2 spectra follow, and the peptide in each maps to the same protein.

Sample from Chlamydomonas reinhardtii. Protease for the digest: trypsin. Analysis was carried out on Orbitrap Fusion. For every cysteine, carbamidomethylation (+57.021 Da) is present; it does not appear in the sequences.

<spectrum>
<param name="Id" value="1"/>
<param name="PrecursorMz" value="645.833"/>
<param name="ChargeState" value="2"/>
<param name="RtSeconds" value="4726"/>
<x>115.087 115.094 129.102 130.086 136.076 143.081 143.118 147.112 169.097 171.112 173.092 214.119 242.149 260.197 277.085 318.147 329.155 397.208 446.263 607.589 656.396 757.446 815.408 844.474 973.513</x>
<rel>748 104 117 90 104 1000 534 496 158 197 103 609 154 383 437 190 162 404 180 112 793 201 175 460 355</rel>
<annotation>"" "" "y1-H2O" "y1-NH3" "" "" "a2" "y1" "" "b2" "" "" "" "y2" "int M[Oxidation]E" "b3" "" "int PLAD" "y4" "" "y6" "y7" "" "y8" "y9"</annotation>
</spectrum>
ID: GLM[Oxidation]ESTPLADIK
Estimated confidence: near certain, 99%

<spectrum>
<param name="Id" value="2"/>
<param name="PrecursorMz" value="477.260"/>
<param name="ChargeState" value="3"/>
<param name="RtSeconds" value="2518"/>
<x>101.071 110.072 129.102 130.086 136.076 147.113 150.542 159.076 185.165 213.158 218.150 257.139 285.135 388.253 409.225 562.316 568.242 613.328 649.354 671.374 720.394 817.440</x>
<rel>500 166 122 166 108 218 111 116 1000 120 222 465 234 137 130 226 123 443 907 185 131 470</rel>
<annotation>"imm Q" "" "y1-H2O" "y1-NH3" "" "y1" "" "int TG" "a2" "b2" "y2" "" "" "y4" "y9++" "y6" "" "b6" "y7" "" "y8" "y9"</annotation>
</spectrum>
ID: LVTGQNPASSSAVAK
Estimated confidence: near certain, 99%

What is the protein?
DJ-1/PfpI domain-containing protein (CHLRE_01g004900v5, A0A2K3E4Y8).

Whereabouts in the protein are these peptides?
GLMESTPLADIK (79-90), LVTGQNPASSSAVAK (205-219).

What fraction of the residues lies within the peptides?
Coverage 12% (27/227 residues).